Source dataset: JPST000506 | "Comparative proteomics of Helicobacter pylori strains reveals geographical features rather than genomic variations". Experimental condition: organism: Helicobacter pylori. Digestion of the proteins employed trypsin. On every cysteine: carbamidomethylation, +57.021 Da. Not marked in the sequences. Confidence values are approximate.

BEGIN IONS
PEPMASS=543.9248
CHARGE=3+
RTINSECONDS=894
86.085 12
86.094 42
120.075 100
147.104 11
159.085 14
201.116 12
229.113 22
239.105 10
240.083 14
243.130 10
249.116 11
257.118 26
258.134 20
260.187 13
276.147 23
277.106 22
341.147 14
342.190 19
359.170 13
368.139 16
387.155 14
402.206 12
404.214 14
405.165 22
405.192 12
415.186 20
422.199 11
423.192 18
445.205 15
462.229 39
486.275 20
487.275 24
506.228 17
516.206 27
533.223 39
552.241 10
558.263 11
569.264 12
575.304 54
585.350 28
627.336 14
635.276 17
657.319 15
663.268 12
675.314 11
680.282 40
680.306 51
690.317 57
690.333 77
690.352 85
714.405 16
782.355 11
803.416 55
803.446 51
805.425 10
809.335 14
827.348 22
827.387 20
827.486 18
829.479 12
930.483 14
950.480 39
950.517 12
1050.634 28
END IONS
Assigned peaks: {"86.094": "immonium L/I", "445.205": "y3-NH3", "462.229": "y3", "516.206": "b4-NH3", "663.268": "b5-NH3", "680.306": "b5", "690.352": "y5", "803.416": "y6", "827.387": "b6", "950.517": "y7"}
Best hit: FEQQFFIDLWEK
Est. probability: 90%
Modifications: none | Monoisotopic mass: 1628.7875 Da | Precursor error: -21.4 ppm | Share of listed intensity explained: 23% | Organism: Helicobacter pylori